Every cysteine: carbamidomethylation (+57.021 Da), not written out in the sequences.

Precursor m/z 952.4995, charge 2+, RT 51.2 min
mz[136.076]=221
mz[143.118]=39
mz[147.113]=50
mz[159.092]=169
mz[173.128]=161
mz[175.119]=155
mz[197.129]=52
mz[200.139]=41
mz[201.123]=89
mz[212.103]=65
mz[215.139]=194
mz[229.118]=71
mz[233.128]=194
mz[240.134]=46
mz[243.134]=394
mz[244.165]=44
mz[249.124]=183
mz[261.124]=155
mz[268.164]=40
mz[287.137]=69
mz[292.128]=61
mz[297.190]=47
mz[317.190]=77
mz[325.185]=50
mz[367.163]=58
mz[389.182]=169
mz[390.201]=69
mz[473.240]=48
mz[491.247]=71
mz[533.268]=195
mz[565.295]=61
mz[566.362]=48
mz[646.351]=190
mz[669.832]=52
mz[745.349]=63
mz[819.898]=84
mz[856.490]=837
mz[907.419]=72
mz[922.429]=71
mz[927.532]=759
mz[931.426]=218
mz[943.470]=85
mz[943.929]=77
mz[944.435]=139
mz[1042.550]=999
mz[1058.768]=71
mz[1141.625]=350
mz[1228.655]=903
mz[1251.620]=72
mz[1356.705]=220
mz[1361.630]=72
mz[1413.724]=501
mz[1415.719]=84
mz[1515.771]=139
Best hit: LEFTGQSVDAPLLSEAAR - 0.90
Formula: C83H134N22O29
Bond coverage: 13 of 17
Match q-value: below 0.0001
Order taken from the database: L1-E2, P11-L12, S14-E15
Peak assignments: internal LS-CO = 173.128, y1 = 175.119, internal LS = 201.123, a2 = 215.139, b2 = 243.134, internal FT = 249.124, internal TGQ = 287.137, y3 = 317.190, b3 = 390.201, b4-H2O = 473.240, b4 = 491.247, y5 = 533.268, y6 = 646.351, b7-H2O = 745.349, y8 = 856.490, y9 = 927.532, precursor-H2O^2 = 943.470, y10 = 1042.550, y11 = 1141.625, y12 = 1228.655, y13 = 1356.705, y14 = 1413.724

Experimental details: Digestion: trypsin. Instrument: Q Exactive HF; fragmentation: HCD.